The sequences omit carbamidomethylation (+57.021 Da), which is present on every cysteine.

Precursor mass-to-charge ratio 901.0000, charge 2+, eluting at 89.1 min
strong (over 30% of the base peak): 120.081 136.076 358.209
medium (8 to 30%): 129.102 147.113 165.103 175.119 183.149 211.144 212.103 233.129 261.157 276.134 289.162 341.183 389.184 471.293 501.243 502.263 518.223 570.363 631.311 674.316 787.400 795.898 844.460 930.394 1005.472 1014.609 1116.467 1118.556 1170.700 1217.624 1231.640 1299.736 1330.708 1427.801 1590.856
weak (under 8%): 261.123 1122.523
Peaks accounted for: 147.113 [y1]; 261.157 [y2]; 358.209 [y3]; 471.293 [y4]; 570.363 [y5]; 1014.609 [y9]; 1170.700 [y11]; 1299.736 [y12]; 1427.801 [y13]; 1590.856 [y14]; 844.460 [y15 2+]; 211.144 [b2]; 502.263 [b4]; 631.311 [b5]; 787.400 [b7]; 1005.472 [b9]; 1118.556 [b10]; 1231.640 [b11]; 1330.708 [b12]; 129.102 [y1-H2O]; 341.183 [y3-NH3]; 183.149 [a2]; 212.103 [int. PN]; 233.129 [int. PY-CO]; 261.123 [int. PY]; 389.184 [int. PYQ]; 518.223 [int. PYQE]; 674.316 [int. PYQEGV]; 136.076 [imm Y]
Peptide call: LPYQEGVSMLIVLPNK
Confidence in the match: 0.99
Close rivals: none in contention
PTMs: none
Formula: C83H137N19O23S
Precursor error: -0.1 ppm
Bonds covered: 13 of 15
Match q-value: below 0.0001
Species: Dicentrarchus labrax

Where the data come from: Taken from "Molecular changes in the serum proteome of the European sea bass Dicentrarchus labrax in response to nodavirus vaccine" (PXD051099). The biological material was derived from Dicentrarchus labrax. Sample conditions: material: blood serum. The proteins were cleaved with trypsin. Mass spectrometer: Orbitrap Exploris 480.